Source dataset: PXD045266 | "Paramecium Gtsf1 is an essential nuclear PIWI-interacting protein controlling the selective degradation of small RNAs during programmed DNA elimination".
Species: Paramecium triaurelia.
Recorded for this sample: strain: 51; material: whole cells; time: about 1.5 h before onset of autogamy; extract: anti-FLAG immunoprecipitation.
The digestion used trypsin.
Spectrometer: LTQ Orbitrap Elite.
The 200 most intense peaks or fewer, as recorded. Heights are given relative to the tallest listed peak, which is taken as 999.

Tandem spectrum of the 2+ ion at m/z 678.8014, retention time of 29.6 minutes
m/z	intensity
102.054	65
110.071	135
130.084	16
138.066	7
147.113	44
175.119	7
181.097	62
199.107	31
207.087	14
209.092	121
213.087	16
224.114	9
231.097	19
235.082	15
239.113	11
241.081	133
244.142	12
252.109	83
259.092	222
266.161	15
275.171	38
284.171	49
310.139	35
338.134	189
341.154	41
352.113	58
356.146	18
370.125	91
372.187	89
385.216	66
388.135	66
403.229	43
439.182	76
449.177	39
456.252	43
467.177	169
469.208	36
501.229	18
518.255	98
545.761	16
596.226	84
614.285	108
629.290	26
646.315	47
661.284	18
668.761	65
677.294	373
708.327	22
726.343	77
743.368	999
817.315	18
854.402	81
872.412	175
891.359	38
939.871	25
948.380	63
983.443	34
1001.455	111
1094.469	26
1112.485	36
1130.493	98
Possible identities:
1) EPEEEPQDQQK, probability 99%
Modifications: none; Molecular formula: C55H85N15O25; Calculated monoisotopic mass: 1355.5841 Da; Share of listed intensity explained: 71%; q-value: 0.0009; Observed mass: 1355.588 Da; Order not shown by the fragments: none
Peaks accounted for:
y_1: 147.113
y_2: 275.171
y_3: 403.229
y_4: 518.255
y_5: 646.315
y_6: 743.368
y_6(2+): 372.187
y_7: 872.412
y_8: 1001.455
y_8(2+): 501.229
y_9: 1130.493
y_10(2+): 614.285
b_3: 356.146
y_1-17: 130.084
y_3-18: 385.216
y_5-17: 629.290
y_6-17: 726.343
y_7-18: 854.402
y_8-18: 983.443
y_9-18: 1112.485
b_2-18: 209.092
b_3-18: 338.134
b_4-18: 467.177
b_5-18: 596.226
a_1: 102.054
a_2: 199.107
EE-28 internal: 231.097
EE-18 internal: 241.081
EE internal: 259.092
EEE-18 internal: 370.125
EEE internal: 388.135